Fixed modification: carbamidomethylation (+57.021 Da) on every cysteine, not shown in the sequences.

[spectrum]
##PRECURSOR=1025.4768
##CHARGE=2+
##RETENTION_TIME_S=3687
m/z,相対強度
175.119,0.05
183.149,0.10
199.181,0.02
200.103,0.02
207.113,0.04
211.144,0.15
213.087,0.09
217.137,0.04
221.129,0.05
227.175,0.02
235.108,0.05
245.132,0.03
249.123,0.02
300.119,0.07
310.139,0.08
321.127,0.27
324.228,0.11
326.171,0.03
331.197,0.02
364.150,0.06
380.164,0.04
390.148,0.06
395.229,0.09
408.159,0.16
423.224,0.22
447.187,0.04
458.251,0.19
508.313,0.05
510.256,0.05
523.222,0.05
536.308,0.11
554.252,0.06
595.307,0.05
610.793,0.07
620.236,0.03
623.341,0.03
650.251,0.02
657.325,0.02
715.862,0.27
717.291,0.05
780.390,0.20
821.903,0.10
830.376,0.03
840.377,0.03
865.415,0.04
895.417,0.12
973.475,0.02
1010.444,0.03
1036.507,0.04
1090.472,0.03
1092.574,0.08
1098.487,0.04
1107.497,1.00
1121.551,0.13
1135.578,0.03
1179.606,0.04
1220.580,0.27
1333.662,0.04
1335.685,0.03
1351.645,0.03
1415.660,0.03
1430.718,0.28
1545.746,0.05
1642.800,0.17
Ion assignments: 175.119 [y1 +R]; 458.251 [y3 +PW]; 595.307 [y4 +H]; 780.390 [y6 +GQ]; 895.417 [y7 +D]; 1010.444 [y8 +D]; 1107.497 [y9 +P]; 554.252 [y9^2]; 1220.580 [y10 +L]; 610.793 [y10^2]; 1333.662 [y11 +I]; 1430.718 [y12 +P]; 715.862 [y12^2]; 1545.746 [y13 +D]; 1642.800 [y14 +P]; 821.903 [y14^2]; 865.415 [y15^2 +S]; 321.127 [b2 +(+42.01)-MF]; 408.159 [b3 +S]; 620.236 [b5 +PD]; 717.291 [b6 +P]; 830.376 [b7 +I]; 1090.472 [y9-17]; 390.148 [b3-18]; 380.164 [a3]; 183.149 [internal-PI-28]; 199.181 [internal-IL-28]; 207.113 [internal-FS-28]; 211.144 [internal-PI]; 213.087 [internal-PD]; 227.175 [internal-IL]; 235.108 [internal-FS]; 300.119 [internal-SPD]; 310.139 [internal-PDP]; 324.228 [internal-PIL]; 326.171 [internal-DPI]; 423.224 [internal-PDPI]; 447.187 [internal-FSPD]; 536.308 [internal-PDPIL]; 650.251 [internal-PDDGQH]
Sequences that fit:
  (+42.01)-MFSPDPILPDDGQHPWR, 0.99
Formula: C93H132N24O27S | Precursor mass error: -1.2 ppm | Share of listed intensity explained: 82% | Cleavages seen: 13 of 16 | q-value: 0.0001 | Order taken from the database: M1-F2, G12-Q13, P15-W16

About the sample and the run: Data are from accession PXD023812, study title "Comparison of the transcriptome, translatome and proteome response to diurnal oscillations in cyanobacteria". Biological source: Synechocystis sp. PCC 6803 substr. GT-I. The study asks why oscillating transcription under day-night cycles does not translate into oscillating protein levels in cyanobacteria. Synechocystis sp. PCC 6803 was grown in a turbidostat photobioreactor under an artificial sinusoidal day-night light regime and sampled at five diurnal time points in duplicate. The runs are the shotgun proteomics layer of a transcriptome, translatome and proteome comparison. Sample conditions: strain: PCC 6803 substrain GT-I; material: cells; medium: BG-11; setting: turbidostat photobioreactor, artificial day-night light regime, 7% CO2. Peptides were generated by digestion with trypsin. Instrument = Q Exactive HF; fragmentation = HCD.